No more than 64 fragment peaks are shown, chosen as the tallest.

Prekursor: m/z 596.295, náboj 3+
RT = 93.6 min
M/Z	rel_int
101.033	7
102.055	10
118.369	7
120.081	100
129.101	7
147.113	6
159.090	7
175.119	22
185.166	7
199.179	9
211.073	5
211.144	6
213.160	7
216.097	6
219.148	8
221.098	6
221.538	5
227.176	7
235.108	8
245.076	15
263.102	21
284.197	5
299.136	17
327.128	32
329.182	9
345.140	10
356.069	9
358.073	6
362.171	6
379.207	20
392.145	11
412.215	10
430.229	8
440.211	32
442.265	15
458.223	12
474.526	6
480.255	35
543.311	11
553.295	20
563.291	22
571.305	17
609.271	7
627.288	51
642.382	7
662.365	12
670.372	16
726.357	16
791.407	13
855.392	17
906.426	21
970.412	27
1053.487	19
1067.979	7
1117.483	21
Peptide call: ESGALLVFDEVM[Oxidation]TGFR, probability 99%
Calculated mass: 1785.8607 Da
Share of listed intensity explained: 78%
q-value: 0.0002
Protein match: glutamate-1-semialdehyde 2,1-aminomutase (MARPO_0094s0038, A0A2R6WG96)
Neutral mass: 1785.863 Da
Marked peaks: 102.055 -> a1, 120.081 -> imm F, 175.119 -> y1, 185.166 -> internal LV-CO, 199.179 -> internal LL-CO, 213.160 -> internal LV, 216.097 -> internal SGA, 227.176 -> internal LL, 235.108 -> internal FD-CO, 245.076 -> internal DE, 263.102 -> internal FD, 327.128 -> b4-H2O, 329.182 -> internal SGAL, 345.140 -> b4, 362.171 -> internal VFD, 379.207 -> y3, 392.145 -> internal FDE, 430.229 -> a5, 440.211 -> b5-H2O, 458.223 -> b5, 480.255 -> y4, 543.311 -> a6, 553.295 -> b6-H2O, 563.291 -> y5-CH4SO, 571.305 -> b6, 609.271 -> y5-H2O, 627.288 -> y5, 642.382 -> a7, 670.372 -> b7, 726.357 -> y6, 855.392 -> y7, 906.426 -> y8-CH4SO, 970.412 -> y8, 1117.483 -> y9

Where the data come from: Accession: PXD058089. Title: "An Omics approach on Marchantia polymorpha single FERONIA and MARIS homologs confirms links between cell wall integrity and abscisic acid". Source organism: Marchantia polymorpha. Conditions of this sample: run type: fraction series; material: thallus with rhizoids; pooled conditions: Tak-1, Tak-2, Mpfer-1, Mpmri-1; extract: strong cation exchange fractionation; fraction: SCX fraction 7. enzyme=trypsin. MS2 spectra: HCD, acquired on Q Exactive Plus.